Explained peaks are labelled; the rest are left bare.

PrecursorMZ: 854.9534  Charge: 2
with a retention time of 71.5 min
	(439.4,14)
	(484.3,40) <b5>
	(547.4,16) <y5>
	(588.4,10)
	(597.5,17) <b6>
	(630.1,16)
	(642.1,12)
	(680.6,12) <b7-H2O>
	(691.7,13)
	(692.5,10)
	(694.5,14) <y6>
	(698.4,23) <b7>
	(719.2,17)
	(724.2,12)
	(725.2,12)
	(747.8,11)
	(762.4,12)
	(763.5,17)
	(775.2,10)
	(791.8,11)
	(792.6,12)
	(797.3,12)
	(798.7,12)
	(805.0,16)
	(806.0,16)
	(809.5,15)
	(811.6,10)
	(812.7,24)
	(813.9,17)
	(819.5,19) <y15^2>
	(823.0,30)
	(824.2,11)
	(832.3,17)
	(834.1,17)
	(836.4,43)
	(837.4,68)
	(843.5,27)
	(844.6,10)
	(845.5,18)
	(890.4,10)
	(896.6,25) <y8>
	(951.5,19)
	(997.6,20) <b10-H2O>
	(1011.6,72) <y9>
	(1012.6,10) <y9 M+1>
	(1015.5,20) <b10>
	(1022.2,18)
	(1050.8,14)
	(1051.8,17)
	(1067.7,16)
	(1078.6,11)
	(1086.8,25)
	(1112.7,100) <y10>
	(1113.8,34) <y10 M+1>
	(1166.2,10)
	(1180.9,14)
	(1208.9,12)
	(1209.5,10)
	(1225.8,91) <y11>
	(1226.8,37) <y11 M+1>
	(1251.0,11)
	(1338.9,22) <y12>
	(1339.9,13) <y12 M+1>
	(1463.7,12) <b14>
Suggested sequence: AADIILTDDSFSTIVK
Posterior probability: 99%
Mods: none
Chemical formula: C76H125N17O27
Monoisotopic mass: 1707.8931 Da
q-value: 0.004
Specificity: one end was not made by the enzyme
Stretches of unproven order: A2-I4, D9-S10, S12-I14, V15-K16

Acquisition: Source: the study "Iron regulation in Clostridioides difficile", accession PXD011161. In terms of species, the sample is from Clostridioides difficile 050-P50-2011. The study examines how Clostridioides difficile adapts to iron limitation and what role the ferric uptake regulator Fur plays, using transcriptomics, proteomics and metabolomics. Wild type and a fur mutant were grown in minimal medium with low (0.2 µM) or high (15 µM) iron and harvested in exponential phase. Sample details: material: cells (cytoplasmic proteome); genotype: wild type; treatment: high iron; dose: 15 µM iron; time: exponential growth phase; medium: Clostridium difficile minimal medium (CDMM). Digestion enzyme: trypsin. Measured on LTQ Orbitrap Elite (CID). Low-resolution MS/MS; allow 0.5 m/z on fragment masses.